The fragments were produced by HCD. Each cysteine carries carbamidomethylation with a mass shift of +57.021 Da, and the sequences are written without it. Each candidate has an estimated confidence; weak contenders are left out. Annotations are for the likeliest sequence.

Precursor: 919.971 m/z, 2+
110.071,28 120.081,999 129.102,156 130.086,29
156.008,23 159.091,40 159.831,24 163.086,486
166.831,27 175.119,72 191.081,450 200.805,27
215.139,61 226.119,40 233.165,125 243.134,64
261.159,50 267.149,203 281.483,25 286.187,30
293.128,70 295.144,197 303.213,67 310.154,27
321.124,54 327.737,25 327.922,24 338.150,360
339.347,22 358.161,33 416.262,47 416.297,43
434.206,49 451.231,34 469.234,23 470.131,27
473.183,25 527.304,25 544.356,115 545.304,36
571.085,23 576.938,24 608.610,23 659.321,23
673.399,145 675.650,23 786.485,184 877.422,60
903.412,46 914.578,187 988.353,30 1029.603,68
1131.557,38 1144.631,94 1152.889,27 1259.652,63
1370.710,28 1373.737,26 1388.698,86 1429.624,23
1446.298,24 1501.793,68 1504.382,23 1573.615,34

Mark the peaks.
120.081: Imm-F
163.086: a1
191.081: b1
338.150: b2
914.578: y7
786.485: y6
129.102: y1-H2O
673.399: y5
233.165: int. FL-CO
544.356: y4
1144.631: y9
1388.698: y11
1029.603: y8
1501.793: y12
303.213: y2
243.134: int. LE
1259.652: y10
215.139: int. LE-CO
261.159: int. FL
416.297: y3
451.231: b3
358.161: int. LED
286.187: y2-NH3
130.086: y1-NH3
310.154: a2

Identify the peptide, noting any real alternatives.
[Carbamyl]-FFLEDDDKLEQIRK
Estimated probability: 99%
Also possible: none

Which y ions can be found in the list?
y2, y3, y4, y5, y6, y7, y8, y9, y10, y11 and y12.